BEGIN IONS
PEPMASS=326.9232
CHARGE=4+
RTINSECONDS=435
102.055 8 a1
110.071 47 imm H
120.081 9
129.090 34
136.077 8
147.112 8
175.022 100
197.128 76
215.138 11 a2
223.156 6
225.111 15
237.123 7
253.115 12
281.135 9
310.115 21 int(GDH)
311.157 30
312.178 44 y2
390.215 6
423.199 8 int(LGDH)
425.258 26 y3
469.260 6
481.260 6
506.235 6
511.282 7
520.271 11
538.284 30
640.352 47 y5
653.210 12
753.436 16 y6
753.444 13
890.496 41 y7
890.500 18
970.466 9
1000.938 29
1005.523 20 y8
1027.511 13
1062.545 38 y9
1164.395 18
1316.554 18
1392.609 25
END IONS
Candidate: ELGDHITNLHR, 99%
Formula: C55H89N19O18 | Calculated monoisotopic mass: 1303.6633 Da | Residues whose order the peaks leave open: E1-L2, T7-N8, H10-R11

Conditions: Cleaved with trypsin.